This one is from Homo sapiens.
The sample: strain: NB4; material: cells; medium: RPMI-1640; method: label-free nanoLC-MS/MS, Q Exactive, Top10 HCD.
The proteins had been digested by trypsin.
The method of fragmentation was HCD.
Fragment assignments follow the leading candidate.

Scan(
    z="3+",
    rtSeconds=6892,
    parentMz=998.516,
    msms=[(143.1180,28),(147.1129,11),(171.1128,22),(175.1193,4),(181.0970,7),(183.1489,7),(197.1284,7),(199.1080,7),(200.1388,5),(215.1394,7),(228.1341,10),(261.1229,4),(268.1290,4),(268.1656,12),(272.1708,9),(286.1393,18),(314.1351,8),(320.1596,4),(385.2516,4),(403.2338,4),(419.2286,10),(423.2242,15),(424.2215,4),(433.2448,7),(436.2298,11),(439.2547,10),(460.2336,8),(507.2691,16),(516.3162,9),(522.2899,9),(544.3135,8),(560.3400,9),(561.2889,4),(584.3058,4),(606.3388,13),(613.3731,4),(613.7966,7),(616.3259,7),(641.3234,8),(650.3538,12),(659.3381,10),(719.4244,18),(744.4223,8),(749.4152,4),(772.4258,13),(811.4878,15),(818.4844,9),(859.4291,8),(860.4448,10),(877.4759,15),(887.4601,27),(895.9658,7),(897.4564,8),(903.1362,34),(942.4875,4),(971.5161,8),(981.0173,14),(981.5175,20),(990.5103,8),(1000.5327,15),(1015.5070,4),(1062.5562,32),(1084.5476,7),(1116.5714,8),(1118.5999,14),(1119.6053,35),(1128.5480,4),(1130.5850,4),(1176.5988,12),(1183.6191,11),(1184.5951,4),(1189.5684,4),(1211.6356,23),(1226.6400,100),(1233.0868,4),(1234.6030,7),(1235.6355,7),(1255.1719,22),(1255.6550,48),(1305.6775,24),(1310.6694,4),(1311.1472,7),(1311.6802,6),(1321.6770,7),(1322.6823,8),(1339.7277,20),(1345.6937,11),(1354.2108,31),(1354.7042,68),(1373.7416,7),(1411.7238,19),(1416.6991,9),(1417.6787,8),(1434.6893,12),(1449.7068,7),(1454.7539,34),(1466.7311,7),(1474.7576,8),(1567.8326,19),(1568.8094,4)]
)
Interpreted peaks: 1354.7042: y24++ isotope, 1255.6550: b13-H2O, 1119.6053: y9, 903.1362: y24+++, 1062.5562: y18++, 1354.2108: y24++, 143.1180: a2, 887.4601: y15-NH3++, 1305.6775: y23++, 1211.6356: y21++, 171.1128: b2, 1255.1719: y22++, 981.5175: y17++ isotope, 1411.7238: y25++, 286.1393: b3, 877.4759: y7, 423.2242: y3, 981.0173: y17++, 650.3538: y5, 147.1129: y1, 1345.6937: y24-NH3++, 860.4448: y14++, 522.2899: y4, 314.1351: internal DPT, 1322.6823: y11 isotope, 1321.6770: y11, 895.9658: y15++, 749.4152: y6, 1184.5951: b12-H2O, 584.3058: internal PTSGQL, 268.1290: b3-H2O
Suggested sequence: AVDPTSGQLYGLARELSDEIQVQVFEK at M+1
P(correct): 90%
Mods: none
Molecular formula: C132H210N34O45
Share of listed intensity explained: 46%
Backbone bonds with an ion: 17 of 26
From protein: Nuclear pore membrane glycoprotein 210 (NUP210, Q8TEM1)
Residues: 1259-1285
Measured neutral mass: 2992.526 Da (M+1 peak)
Residues the ladder does not order: A1-V2, G7-L9, G11-L12, R14-L16, S17-D18, E19-I20, F25-E26